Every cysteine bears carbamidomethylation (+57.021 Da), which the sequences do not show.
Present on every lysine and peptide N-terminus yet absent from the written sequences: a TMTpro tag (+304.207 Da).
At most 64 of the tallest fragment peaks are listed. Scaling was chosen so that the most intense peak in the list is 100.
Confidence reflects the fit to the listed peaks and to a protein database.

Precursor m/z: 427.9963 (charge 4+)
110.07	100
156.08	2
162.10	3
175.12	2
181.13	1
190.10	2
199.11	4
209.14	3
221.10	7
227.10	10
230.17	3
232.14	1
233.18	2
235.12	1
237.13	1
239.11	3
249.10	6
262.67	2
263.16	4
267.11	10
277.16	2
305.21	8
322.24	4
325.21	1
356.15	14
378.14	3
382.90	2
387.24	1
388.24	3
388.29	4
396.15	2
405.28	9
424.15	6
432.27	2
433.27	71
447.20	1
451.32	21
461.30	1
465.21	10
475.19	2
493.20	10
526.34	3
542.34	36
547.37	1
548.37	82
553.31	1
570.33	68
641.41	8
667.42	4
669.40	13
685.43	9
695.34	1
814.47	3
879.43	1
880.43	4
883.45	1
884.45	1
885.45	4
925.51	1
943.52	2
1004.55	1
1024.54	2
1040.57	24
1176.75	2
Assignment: QHVPEEHPK, 99%
Modified residues: only the fixed ones
Error: +0.4 ppm
Bond coverage: 8 of 8
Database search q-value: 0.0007
Protein's organism: Python bivittatus
Interpreted peaks: 110.07 is Imm-H, 199.11 is PE-CO internal, 209.14 is HV-CO internal, 227.10 is PE internal, 235.12 is HP internal, 237.13 is HV internal, 239.11 is EH-CO internal, 249.10 is EH-H2O internal, 267.11 is EH internal, 277.16 is b2-NH3^2, 305.21 is intact tag, 356.15 is PEE internal, 378.14 is EEH-H2O internal, 396.15 is EEH internal, 405.28 is a1, 433.27 is b1, 451.32 is y1, 493.20 is PEEH internal, 542.34 is a2, 548.37 is y2, 553.31 is b2-NH3, 570.33 is b2, 641.41 is a3, 667.42 is y3-H2O, 669.40 is b3, 685.43 is y3, 814.47 is y4, 925.51 is y5-H2O, 943.52 is y5, 1024.54 is b6, 1040.57 is y6

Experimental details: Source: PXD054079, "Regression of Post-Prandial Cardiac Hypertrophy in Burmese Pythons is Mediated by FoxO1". The sample was obtained from Python bivittatus. Sample conditions: material: heart ventricle tissue; mixed: pooled feeding timepoints (TMT multiplex). Protein cleavage by trypsin. The instrument was Q Exactive HF-X. Fragment peaks have been charge-reduced to 1+ wherever their charge could be determined.